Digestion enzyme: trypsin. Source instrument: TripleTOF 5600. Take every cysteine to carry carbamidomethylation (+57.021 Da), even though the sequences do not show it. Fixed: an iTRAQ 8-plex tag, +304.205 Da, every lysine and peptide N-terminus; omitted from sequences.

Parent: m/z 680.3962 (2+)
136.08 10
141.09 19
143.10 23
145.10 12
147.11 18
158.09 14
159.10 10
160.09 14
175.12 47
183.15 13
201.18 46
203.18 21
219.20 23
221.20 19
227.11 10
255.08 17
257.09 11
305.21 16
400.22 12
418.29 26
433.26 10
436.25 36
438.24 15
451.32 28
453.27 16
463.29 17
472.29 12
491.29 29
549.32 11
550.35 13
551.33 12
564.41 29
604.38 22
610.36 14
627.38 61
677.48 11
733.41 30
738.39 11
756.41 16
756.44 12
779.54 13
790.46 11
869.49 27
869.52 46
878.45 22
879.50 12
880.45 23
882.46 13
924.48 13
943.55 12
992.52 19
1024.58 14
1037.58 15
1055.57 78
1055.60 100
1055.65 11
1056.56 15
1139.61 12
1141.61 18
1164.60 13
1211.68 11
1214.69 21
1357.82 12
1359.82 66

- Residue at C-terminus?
  Arginine, written R.

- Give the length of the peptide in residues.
  It has 8 residues.

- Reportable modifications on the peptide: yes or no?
  Nope.

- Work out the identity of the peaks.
  y(1) (175.12), y(5) (627.38), y(7) (869.52), b(1) (491.29), b(2) (604.38), b(3) (733.41), b(5) (943.55), y(1)-NH3 (158.09), y(3)-NH3 (400.22), y(5)-NH3 (610.36), a(1) (463.29), int. LEPL (453.27)

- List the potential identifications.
  1. WLEPLLER [99%]

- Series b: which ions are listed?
  b1, b2, b3 and b5.

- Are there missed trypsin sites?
  None present.

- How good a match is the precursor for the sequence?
  theoretical_mz=680.4005; error=-6.4 ppm.

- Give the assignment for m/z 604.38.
  Peak at m/z 604.38, assigned b(2): the first 2 residues (WL), charge 1+.